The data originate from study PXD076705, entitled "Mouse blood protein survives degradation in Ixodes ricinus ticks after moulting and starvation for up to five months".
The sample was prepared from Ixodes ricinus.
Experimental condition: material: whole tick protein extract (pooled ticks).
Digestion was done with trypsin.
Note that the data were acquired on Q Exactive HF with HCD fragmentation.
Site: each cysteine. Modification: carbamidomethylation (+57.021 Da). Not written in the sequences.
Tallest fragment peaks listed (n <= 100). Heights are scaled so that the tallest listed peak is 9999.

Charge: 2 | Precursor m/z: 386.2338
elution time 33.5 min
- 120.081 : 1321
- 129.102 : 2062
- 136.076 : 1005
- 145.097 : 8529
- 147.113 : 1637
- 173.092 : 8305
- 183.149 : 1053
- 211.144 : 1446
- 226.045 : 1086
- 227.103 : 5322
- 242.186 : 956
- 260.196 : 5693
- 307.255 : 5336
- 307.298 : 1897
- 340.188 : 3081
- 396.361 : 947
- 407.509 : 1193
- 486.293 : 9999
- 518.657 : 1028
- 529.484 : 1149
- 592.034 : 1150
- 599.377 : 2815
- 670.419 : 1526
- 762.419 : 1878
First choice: TALPELK
Match confidence: 99%
Other candidates: none close
Modifications: none
Chemical formula: C35H62N8O11
Precursor mass error: -1.0 ppm
Order not shown by the fragments: P4-E5
Explained peaks:
486.293 → y4
145.097 → a2
173.092 → b2
260.196 → y2
227.103 → PE internal
340.188 → LPE internal
599.377 → y5
129.102 → y1-H2O
147.113 → y1
670.419 → y6
211.144 → LP internal
183.149 → LP-CO internal
242.186 → y2-H2O